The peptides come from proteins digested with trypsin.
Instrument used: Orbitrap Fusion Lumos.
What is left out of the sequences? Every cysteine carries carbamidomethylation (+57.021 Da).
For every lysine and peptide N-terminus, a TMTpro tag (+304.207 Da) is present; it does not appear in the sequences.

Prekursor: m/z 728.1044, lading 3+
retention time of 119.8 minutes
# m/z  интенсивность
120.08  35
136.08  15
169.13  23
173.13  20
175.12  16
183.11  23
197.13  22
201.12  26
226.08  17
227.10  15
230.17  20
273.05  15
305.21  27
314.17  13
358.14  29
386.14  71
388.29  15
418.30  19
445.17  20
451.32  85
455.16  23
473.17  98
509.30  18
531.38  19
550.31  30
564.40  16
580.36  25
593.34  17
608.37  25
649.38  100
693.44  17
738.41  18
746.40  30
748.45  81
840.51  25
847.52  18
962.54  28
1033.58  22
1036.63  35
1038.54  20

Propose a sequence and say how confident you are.
SSAVVVDAIPVFLEK
Certainty: firm, 99%

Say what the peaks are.
120.08 → immonium F
169.13 → internal PV-CO
197.13 → internal PV
305.21 → tag ion
314.17 → internal VVD
451.32 → y1
550.31 → b3
580.36 → y2
649.38 → b4
693.44 → y3
748.45 → b5
840.51 → y4
847.52 → b6
962.54 → b7
1033.58 → b8
1036.63 → y6

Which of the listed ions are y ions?
y1, y2, y3, y4 and y6.

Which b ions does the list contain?
b3, b4, b5, b6, b7 and b8.

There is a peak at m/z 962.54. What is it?
m/z 962.54 is labelled b7, which refers to the first 7 residues (SSAVVVD), charge 1+.